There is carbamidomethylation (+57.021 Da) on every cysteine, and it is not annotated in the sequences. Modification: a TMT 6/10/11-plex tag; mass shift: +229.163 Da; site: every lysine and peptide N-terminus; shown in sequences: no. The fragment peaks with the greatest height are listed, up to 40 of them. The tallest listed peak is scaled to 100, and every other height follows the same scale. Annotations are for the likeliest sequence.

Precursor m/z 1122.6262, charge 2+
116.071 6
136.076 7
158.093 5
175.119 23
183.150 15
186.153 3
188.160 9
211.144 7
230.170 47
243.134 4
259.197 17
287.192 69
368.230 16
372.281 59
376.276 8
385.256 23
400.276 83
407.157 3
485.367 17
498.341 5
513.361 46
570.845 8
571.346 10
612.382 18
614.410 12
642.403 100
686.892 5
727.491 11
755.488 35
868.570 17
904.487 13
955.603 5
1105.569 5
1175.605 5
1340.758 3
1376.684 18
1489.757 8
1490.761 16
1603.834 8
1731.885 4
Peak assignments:
175.12,y1
385.26,y3
498.34,y4
612.38,y5
904.49,y7
1175.61,y10
1376.68,y12
1489.76,y13
1731.89,y15
287.19,b1
400.28,b2
513.36,b3
642.40,b4
755.49,b5
868.57,b6
955.60,b7
1340.76,b11
158.09,y1-NH3
368.23,y3-NH3
259.20,a1
372.28,a2
485.37,a3
614.41,a4
727.49,a5
183.15,int(IP-CO)
211.14,int(IP)
243.13,int(IE)
407.16,int(YEN)
136.08,imm Y
230.17,intact tag
Likeliest peptide: GLIEIISNAAEYENIPIR
Certainty: high, 99%
Modifications: only the fixed ones | Formula: C98[13C]4H167N24[15N]O31 | Theoretical neutral mass: 2243.2364 Da | Error: +0.6 ppm | Explained intensity: 90% | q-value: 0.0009 | Protein: U5 small nuclear ribonucleoprotein 200 kDa helicase (Snrnp200, Q6P4T2) | Observed mass: 2243.238 Da

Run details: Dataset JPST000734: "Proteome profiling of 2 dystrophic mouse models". The sample was sourced from Mus musculus. Recorded for this sample: strain: C57BL/6 background; material: tibialis anterior muscle; health: mixed: healthy and Duchenne muscular dystrophy models; time: 80 weeks of age; multiplexed genotypes: wild type, mdx, mdx52 (3 mice each); fraction: IEF fraction 37. Protease: trypsin. Precursors were fragmented using HCD; instrument: Q Exactive.